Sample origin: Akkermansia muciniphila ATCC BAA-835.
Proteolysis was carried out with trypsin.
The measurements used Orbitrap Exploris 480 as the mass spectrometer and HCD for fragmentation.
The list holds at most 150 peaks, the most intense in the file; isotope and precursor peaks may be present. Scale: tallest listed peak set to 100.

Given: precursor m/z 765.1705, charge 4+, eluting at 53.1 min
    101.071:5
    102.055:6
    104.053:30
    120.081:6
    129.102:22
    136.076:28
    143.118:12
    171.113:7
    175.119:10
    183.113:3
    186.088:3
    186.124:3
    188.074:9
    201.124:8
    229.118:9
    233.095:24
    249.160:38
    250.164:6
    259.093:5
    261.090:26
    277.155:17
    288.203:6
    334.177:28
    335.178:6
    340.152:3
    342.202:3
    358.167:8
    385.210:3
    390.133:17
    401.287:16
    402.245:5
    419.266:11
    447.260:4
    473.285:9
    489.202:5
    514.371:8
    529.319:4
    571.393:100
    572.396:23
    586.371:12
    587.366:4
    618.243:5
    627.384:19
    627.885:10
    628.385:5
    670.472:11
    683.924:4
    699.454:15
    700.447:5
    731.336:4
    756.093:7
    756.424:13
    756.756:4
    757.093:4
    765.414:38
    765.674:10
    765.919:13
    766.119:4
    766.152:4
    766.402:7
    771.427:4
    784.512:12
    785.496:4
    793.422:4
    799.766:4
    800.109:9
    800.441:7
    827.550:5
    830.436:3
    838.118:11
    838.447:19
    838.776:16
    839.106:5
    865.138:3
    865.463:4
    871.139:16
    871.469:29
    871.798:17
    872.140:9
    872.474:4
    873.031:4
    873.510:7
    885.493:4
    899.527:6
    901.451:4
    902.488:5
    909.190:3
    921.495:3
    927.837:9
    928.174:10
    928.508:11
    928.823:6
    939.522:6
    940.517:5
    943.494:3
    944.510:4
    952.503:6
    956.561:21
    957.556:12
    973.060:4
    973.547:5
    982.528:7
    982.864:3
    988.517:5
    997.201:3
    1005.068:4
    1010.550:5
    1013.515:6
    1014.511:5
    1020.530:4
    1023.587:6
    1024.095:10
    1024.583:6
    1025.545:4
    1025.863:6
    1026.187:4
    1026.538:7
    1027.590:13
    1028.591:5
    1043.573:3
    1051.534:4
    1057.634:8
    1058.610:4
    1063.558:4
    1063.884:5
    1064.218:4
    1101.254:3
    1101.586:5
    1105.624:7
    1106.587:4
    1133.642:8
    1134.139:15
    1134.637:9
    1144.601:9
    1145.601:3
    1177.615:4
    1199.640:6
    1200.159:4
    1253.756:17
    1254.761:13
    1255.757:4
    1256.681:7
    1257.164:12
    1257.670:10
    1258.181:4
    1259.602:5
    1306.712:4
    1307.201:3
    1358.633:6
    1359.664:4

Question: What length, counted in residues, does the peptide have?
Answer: It contains 28 residues.

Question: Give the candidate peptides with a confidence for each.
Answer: LYGIVDMGYTAEHQLLPVTEKLLAGGLR
Posterior probability: 0.99

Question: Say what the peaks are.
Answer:
Imm-Q: 101.071
Imm-E: 102.055
Imm-M: 104.053
Imm-Y: 136.076
y1: 175.119
internal AGG: 186.088
a2: 249.160
a2 13C: 250.164
b2: 277.155
y2: 288.203
b3: 334.177
b3 13C: 335.178
internal GIVD: 385.210
y4: 402.245
a4: 419.266
b4: 447.260
y5: 473.285
y10 2+: 529.319
y6: 586.371
y12 2+: 627.384
y12 2+ 13C: 627.885
y12 2+ 13C2: 628.385
y13 2+: 683.924
y7: 699.454
y21 3+: 756.093
y21 3+ 13C: 756.424
y21 3+ 13C2: 756.756
y21 3+ 13C3: 757.093
y22 3+: 799.766
y8: 827.550
y23 3+: 838.118
y23 3+ 13C: 838.447
y23 3+ 13C2: 838.776
y23 3+ 13C3: 839.106
y24 3+: 871.139
y24 3+ 13C: 871.469
y24 3+ 13C2: 871.798
y24 3+ 13C3: 872.140
y16 2+: 873.031
y26 3+: 927.837
y26 3+ 13C: 928.174
y26 3+ 13C2: 928.508
y18 2+: 973.060
y19 2+: 1023.587
y19 2+ 13C: 1024.095
b19 2+: 1051.534
y10: 1057.634
y21 2+: 1133.642
y21 2+ 13C: 1134.139
y21 2+ 13C2: 1134.637
y12: 1253.756
y12 13C: 1254.761
y12 13C2: 1255.757
y23 2+: 1256.681

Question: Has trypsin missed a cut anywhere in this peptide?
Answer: 1 found, after K21.

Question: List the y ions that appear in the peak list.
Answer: y1, y2, y4, y5, y6, y7, y8, y10, y12, y13, y16, y18, y19, y21, y22, y23, y24 and y26.

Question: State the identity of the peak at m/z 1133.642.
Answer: mz=1133.642; ion=y21 2+; description=the last 21 residues (GYTAEHQLLPVTEKLLAGGLR), charge 2+